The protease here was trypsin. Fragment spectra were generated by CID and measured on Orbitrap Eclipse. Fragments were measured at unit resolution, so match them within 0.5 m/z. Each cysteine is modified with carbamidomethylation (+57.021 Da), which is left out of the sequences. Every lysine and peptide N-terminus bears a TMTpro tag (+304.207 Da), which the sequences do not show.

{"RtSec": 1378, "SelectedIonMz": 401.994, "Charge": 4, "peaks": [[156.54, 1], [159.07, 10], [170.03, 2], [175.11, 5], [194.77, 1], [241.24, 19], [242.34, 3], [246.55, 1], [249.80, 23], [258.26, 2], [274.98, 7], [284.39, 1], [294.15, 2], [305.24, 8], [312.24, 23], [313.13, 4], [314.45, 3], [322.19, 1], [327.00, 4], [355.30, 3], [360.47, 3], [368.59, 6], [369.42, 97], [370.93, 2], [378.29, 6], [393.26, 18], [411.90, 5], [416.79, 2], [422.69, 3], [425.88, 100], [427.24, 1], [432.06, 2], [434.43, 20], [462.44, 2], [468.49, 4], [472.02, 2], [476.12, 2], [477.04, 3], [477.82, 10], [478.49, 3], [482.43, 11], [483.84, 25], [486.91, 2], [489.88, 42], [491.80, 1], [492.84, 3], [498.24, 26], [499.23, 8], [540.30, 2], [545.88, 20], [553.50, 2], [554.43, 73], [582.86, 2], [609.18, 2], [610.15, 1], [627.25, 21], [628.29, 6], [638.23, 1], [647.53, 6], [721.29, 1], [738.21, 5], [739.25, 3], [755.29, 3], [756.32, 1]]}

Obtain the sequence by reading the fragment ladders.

Converting the precursor at m/z 401.994 (4+) to neutral mass gives 1603.947 Da.

y fragments, read from the C-terminus, starting with one water and one proton (19.018):
y1 175.11: +156.09 = R
y2 312.24: +137.13 = H
y3 498.24: +186.00 = W
y4 627.25: +129.01 = E
y5 755.29: +128.04 = Q
MH+ - last y ion: 849.66 = a gap that could be K(+304.21) + L/I, after taking off the terminal +304.21

So far the sequence reads (849.66 Da)QEWHR, with masses in place of the unread parts.

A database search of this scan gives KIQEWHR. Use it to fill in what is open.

849.66 = (tmtpro)-K(tmtpro)I (calculated 849.593)
Calculated mass 1603.944 Da; observed 1603.947 Da.

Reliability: 99%
Annotated peaks: 175.11 is y1 | 312.24 is y2 | 498.24 is y3 | 249.80 is y3++ | 627.25 is y4 | 755.29 is y5 | 378.29 is y5++ | 369.42 is b1++ | 489.88 is b3++ | 554.43 is b4++ | 647.53 is b5++ | 477.82 is b6+++ | 294.15 is y2-H2O | 305.24 is y4-H2O++ | 425.88 is b2++ or y6-H2O++ | 159.07 is Imm-W | 499.23 is y3 13C | 628.29 is y4 13C | 756.32 is y5 13C